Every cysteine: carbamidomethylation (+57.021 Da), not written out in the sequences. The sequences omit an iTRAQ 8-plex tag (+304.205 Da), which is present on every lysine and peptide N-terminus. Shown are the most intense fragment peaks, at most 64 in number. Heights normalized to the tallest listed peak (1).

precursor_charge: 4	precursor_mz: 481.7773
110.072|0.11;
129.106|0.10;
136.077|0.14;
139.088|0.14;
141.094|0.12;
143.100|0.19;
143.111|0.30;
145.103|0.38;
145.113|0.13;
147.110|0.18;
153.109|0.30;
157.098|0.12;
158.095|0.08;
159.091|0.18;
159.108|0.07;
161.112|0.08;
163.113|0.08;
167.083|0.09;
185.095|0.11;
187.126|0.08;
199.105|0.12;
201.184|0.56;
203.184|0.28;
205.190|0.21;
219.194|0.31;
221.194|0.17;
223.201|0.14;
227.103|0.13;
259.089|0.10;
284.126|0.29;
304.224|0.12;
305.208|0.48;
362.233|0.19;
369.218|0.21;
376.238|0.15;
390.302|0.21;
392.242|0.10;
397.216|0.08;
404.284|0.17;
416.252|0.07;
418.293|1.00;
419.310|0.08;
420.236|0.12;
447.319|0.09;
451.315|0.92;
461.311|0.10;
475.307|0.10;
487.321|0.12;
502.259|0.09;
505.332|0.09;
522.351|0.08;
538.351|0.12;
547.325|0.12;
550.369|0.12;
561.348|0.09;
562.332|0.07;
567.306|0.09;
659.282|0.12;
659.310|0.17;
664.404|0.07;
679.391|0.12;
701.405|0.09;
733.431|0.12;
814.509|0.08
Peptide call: IPEGLFDPSNVK
How sure: 90%
Mods: only the fixed ones | Theoretical neutral mass: 1923.0927 Da | Precursor error: -6.5 ppm | Bond coverage: 5 of 11 | Order not shown by the fragments: P2-G4, F6-P8, S9-V11
Interpreted peaks: whole tag (305.21), y4^2+ (376.24), a1 (390.30), y5-NH3^2+ (416.25), b1 (418.29), y1 (451.32), b4 (701.41), y4-H2O (733.43), b5 (814.51)

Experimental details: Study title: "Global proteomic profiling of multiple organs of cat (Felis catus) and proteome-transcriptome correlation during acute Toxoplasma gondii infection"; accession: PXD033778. Species: Felis catus. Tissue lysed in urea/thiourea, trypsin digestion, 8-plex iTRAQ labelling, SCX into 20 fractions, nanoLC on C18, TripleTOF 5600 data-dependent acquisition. Recorded for this sample: time: 7 days post-infection. Proteolysis was carried out with trypsin. The mass spectrometer used for acquisition was TripleTOF 5600.